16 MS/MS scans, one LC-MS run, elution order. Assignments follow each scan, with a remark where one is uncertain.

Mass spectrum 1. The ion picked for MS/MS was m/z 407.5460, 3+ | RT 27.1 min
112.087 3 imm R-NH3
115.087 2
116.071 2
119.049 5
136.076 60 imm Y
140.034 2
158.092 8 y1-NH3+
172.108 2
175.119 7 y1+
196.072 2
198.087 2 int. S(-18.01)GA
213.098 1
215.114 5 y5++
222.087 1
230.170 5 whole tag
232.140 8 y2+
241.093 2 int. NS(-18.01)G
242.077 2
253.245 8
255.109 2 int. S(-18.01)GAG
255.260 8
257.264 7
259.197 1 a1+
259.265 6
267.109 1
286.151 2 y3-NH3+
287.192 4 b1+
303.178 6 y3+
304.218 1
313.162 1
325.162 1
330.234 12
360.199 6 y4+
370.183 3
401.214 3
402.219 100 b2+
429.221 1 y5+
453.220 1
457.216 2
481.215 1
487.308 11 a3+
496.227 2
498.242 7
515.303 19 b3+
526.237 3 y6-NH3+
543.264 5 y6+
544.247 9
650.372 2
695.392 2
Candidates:
1. (+229.16)-GDLYNS(-18.01)GAGR	0.80

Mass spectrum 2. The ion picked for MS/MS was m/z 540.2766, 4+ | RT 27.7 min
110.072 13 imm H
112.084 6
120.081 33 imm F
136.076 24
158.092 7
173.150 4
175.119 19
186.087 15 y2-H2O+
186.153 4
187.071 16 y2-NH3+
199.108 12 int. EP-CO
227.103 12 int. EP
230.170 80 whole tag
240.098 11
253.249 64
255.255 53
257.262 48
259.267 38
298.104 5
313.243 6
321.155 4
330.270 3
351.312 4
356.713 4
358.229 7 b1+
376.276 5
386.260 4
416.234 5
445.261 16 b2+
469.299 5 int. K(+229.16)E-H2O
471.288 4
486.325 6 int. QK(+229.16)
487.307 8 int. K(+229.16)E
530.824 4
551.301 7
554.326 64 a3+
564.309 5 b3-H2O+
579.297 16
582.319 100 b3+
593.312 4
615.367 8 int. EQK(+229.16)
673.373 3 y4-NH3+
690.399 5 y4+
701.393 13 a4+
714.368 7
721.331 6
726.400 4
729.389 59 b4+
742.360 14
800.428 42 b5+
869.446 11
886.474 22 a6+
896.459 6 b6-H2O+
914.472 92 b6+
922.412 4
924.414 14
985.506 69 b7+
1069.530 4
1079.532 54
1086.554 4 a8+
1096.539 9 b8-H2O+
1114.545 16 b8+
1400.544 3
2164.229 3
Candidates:
1. (+229.16)-QSHFANAEPEQK(+229.16)EQG	0.99
Specificity: one end was not made by the enzyme | Residues whose order the peaks leave open: P9-Q11, K12-G15

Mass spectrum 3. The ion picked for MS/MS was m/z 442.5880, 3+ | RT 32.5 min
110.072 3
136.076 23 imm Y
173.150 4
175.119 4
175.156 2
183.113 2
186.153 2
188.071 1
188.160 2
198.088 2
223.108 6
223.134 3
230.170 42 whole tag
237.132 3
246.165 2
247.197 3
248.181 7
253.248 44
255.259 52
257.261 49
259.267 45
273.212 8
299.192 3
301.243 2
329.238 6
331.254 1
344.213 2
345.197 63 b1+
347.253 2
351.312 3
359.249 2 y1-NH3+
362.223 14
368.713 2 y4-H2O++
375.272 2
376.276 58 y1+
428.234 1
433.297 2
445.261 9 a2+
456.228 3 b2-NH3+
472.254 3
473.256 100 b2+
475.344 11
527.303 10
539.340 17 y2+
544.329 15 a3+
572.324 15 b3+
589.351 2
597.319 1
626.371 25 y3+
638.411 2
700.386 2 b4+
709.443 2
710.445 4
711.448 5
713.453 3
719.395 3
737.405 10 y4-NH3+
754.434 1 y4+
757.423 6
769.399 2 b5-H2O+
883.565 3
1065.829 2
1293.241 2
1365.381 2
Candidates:
1. (+229.16)-N(+0.98)QVQSYK(+229.16)	0.95
Residues whose order the peaks leave open: none

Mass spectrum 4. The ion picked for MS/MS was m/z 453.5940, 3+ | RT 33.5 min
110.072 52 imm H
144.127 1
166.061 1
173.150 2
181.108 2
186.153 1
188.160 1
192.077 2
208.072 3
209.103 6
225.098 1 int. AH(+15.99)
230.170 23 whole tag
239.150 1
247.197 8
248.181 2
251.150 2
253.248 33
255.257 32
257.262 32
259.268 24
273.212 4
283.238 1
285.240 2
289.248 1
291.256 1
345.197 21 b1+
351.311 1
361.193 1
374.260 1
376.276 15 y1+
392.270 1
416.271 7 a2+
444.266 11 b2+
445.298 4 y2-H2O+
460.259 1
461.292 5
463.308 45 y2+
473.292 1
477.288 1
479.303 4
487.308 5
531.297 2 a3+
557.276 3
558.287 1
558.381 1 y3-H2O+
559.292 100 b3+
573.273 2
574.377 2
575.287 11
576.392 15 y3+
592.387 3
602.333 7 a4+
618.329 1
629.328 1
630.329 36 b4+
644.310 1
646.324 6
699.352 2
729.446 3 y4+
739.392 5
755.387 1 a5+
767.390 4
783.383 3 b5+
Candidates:
1. (+229.16)-DVDAH(+15.99)LSK(+229.16)	0.75

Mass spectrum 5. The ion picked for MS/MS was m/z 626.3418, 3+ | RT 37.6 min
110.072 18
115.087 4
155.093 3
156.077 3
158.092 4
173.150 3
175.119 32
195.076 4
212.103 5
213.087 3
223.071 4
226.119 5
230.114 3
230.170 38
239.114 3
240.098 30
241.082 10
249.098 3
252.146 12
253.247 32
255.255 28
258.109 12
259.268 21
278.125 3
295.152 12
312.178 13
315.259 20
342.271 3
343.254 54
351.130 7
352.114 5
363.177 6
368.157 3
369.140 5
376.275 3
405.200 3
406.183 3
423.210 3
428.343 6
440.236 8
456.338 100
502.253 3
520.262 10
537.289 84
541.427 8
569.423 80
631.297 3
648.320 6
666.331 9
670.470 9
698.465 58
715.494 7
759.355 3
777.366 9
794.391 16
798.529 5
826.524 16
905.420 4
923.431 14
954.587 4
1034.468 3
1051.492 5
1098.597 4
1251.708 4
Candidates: none found

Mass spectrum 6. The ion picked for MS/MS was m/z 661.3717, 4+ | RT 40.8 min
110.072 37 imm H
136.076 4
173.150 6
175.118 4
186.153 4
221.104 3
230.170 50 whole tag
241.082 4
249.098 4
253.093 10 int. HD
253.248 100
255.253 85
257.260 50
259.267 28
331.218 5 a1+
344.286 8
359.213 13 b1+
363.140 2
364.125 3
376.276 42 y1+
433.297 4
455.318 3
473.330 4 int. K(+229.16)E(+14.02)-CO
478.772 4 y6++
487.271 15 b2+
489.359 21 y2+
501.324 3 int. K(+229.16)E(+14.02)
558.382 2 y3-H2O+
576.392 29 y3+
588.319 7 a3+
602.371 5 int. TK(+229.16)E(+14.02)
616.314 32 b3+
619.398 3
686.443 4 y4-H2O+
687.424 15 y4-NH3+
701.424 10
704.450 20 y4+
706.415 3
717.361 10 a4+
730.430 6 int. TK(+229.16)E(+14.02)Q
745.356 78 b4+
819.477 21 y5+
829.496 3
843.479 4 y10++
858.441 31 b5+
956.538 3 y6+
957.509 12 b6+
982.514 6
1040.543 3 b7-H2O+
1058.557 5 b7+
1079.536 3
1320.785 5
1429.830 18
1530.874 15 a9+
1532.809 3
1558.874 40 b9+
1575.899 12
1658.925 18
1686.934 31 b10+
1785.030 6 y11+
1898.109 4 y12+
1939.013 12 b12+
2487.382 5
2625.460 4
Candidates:
1. (+229.16)-EQEEIVTK(+229.16)E(+14.02)QHDQSLK(+229.16)	0.90
Residues whose order the peaks leave open: K8-E9

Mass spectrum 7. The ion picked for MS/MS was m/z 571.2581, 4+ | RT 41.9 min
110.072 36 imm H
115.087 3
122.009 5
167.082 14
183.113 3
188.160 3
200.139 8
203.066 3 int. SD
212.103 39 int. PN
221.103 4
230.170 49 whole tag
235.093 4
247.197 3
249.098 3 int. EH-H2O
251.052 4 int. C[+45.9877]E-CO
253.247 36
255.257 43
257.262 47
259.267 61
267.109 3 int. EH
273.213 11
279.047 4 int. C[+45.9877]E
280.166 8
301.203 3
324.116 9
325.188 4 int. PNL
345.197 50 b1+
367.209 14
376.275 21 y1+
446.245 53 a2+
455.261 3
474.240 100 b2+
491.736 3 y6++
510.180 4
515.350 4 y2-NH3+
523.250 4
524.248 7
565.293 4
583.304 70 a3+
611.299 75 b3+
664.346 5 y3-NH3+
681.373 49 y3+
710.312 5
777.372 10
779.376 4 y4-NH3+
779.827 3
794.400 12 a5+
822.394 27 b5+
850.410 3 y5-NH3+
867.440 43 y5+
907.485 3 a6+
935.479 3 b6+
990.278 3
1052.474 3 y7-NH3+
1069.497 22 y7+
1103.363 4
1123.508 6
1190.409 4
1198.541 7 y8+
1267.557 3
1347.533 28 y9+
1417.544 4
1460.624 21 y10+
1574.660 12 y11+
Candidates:
1. [+229.1629]-DEHPNLC[+45.9877]ESDADC[+45.9877]RK[+229.1629]	0.90

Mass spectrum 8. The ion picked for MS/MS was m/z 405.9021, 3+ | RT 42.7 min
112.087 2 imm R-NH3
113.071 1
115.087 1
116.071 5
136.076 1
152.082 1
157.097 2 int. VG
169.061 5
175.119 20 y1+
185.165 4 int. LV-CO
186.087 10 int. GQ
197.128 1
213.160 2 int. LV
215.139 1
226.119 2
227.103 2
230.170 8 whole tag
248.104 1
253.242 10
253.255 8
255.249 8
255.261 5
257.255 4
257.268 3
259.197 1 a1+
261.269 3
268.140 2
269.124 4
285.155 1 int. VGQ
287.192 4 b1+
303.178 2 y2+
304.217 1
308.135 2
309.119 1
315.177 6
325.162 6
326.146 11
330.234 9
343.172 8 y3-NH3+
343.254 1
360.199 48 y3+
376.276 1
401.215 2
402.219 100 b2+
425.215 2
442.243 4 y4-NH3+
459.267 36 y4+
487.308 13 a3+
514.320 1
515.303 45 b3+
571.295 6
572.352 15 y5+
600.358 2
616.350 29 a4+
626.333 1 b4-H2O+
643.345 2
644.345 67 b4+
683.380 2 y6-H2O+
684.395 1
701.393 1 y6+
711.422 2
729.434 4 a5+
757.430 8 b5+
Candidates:
1. (+229.16)-GDLELVGQR	0.75

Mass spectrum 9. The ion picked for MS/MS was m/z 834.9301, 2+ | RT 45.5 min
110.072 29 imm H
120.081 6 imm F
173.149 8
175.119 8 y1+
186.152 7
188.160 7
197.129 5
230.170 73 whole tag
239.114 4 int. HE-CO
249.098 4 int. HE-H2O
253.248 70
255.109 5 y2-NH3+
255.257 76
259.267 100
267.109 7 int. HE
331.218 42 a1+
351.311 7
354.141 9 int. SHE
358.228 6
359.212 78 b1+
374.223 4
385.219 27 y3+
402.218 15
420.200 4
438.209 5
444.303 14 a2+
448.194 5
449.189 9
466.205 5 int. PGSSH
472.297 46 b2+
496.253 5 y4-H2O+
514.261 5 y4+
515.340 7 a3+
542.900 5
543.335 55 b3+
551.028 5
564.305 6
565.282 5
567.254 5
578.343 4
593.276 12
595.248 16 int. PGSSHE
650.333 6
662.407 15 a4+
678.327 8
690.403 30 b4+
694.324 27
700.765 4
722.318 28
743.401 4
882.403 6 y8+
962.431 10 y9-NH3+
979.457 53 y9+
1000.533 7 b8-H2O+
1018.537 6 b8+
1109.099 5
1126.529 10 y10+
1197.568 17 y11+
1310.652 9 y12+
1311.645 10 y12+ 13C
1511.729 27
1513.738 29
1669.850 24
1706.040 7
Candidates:
1. (+229.16)-ELAFPGSSHEID(-18.01)R	0.90
Residues whose order the peaks leave open: G6-S8, I11-D12

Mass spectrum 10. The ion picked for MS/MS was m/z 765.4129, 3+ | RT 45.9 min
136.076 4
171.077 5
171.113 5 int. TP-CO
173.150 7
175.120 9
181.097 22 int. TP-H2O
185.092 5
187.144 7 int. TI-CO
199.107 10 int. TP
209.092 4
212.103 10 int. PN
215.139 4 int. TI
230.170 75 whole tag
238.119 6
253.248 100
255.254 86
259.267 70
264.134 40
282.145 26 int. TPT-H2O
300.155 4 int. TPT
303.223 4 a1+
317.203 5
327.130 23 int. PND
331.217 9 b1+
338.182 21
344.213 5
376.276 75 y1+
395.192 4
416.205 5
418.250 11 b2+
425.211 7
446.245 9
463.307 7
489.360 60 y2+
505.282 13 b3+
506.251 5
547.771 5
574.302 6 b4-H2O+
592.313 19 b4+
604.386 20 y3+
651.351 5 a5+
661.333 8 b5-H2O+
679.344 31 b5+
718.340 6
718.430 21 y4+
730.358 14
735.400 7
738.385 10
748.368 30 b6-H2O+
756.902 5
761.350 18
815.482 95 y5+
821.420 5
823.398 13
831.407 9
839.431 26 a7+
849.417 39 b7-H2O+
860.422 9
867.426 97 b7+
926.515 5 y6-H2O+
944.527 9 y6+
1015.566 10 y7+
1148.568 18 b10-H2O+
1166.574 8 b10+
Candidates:
1. (+229.16)-TSSSSSTPTTIAEPNDIK(+229.16)	0.99
Specificity: one end was not made by the enzyme | Residues whose order the peaks leave open: S6-T7, P8-T10

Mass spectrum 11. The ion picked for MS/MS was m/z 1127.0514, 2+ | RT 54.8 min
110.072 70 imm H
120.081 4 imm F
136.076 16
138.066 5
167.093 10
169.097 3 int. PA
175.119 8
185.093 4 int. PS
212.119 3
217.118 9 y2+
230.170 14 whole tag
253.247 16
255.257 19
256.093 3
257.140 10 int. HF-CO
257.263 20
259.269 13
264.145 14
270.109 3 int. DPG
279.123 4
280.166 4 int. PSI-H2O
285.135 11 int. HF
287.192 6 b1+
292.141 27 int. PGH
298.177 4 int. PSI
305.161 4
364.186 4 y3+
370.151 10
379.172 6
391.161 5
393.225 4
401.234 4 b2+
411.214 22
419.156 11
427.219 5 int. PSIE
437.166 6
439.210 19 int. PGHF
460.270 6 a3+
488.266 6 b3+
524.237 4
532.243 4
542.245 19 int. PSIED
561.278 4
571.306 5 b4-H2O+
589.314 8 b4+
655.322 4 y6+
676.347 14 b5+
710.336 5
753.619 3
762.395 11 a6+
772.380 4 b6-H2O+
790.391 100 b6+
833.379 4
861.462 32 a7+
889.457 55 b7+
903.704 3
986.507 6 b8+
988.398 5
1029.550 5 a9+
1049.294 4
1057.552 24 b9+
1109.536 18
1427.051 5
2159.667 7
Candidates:
1. (+229.16)-GNSTSNVPAPSIEDPGHFPT	0.99
Specificity: one end was not made by the enzyme | Residues whose order the peaks leave open: P10-D14, P15-H17, P19-T20

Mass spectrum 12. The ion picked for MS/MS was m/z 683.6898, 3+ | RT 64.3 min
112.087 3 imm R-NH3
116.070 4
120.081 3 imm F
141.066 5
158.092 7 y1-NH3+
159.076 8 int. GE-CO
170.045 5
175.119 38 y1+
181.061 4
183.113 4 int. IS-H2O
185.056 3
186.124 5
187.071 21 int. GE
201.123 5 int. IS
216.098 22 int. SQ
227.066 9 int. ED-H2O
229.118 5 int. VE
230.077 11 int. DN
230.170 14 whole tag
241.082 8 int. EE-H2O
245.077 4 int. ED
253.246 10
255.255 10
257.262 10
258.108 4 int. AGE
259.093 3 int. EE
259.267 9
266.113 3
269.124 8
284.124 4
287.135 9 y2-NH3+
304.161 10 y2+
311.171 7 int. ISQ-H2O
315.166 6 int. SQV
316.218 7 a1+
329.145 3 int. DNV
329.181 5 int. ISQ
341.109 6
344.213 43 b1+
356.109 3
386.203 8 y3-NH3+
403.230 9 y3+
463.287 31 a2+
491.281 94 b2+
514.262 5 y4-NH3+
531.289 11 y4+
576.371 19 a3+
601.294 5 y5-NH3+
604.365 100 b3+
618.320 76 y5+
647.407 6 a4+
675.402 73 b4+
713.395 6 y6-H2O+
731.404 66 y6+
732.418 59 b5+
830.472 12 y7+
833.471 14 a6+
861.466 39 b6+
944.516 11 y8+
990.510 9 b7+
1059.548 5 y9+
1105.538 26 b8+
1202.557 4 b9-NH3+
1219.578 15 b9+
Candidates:
1. (+229.16)-NFLAGEEDNVISQVER	0.99
Residues whose order the peaks leave open: none

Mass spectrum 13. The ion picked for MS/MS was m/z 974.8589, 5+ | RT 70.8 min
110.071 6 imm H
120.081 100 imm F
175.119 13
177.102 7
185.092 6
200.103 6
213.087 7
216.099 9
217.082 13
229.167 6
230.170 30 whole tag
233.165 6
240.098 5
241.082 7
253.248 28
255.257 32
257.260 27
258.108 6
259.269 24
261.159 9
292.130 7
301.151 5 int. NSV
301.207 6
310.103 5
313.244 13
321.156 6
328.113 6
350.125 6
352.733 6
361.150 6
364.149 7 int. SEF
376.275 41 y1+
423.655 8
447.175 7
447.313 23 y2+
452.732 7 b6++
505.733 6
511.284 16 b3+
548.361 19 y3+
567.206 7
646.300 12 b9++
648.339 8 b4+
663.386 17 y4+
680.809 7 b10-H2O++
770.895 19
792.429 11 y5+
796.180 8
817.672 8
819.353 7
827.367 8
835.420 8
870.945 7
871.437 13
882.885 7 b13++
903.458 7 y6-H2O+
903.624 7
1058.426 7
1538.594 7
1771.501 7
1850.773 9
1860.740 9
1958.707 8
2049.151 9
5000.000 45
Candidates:
1. (+229.16)-SGHHQQEEESEEQNEGNSVLSGVSSEFLAQTFNTEEDTAK(+229.16) picked at isotope +3	0.75

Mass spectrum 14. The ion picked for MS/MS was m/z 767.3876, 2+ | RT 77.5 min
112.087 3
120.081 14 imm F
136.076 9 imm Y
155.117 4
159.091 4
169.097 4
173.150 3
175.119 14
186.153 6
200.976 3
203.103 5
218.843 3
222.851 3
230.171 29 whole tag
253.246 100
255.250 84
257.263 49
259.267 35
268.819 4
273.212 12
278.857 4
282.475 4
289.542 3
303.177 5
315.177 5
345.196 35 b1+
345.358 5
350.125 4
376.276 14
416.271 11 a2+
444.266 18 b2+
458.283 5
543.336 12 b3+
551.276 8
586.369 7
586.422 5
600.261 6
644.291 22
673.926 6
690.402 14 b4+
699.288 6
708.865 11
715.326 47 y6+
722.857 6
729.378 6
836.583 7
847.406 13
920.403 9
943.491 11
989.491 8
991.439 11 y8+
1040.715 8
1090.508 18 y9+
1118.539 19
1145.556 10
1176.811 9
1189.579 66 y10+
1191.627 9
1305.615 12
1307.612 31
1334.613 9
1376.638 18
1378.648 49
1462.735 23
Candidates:
1. (+229.16)-DVVFEYPITEA and a sodium ion in place of a proton (+21.982 Da), position not fixed by the fragments	0.90

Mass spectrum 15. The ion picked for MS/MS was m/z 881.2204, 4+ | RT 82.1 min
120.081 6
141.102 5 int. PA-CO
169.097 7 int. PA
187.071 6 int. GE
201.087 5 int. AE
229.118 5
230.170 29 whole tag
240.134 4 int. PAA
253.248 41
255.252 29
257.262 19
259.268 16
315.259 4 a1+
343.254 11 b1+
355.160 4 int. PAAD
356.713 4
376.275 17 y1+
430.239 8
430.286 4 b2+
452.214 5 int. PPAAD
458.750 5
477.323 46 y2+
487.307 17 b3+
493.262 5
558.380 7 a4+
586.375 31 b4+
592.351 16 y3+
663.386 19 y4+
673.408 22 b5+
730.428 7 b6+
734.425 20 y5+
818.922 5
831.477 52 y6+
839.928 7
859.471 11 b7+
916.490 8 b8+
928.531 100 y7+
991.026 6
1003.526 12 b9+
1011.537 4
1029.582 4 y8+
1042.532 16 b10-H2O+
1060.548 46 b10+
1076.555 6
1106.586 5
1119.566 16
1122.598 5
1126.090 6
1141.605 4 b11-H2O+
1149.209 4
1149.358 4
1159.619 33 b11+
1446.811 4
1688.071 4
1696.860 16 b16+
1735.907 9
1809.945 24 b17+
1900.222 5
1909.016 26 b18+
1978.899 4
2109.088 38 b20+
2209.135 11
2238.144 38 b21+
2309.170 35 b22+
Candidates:
1. (+229.16)-ISGVSGEGSGVIVESSLVAEEAIATPPAADTK(+229.16) and a sodium ion in place of a proton (+21.982 Da), position not fixed by the fragments	0.90

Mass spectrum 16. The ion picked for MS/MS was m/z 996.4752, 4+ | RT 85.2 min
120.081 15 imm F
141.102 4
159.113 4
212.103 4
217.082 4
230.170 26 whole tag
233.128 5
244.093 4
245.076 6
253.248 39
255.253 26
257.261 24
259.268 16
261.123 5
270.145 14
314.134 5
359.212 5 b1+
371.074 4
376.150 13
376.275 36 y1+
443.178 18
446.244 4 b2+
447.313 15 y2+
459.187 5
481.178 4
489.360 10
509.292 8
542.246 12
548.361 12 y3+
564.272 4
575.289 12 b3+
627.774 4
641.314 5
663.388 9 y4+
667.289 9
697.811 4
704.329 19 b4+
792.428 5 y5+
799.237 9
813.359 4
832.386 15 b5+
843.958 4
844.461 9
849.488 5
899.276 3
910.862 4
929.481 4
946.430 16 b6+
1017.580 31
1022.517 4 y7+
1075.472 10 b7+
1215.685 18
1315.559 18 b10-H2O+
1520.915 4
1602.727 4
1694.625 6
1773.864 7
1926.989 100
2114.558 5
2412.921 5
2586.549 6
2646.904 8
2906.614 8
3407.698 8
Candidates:
1. (+229.16)-ESEEQNEGNSVLSGFSSEFLAQTFNTEEDTAK(+229.16)	0.90
Specificity: one end was not made by the enzyme | Residues whose order the peaks leave open: G8-N25, T26-E27

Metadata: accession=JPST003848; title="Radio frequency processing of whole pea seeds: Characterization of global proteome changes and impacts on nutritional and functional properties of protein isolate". Sample source (organism): Lathyrus oleraceus subsp. oleraceus. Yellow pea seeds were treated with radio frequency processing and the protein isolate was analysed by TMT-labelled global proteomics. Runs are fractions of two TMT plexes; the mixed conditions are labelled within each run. Experimental condition: material: seed protein isolate. Peptides were produced with trypsin as the protease. Instrument = Q Exactive.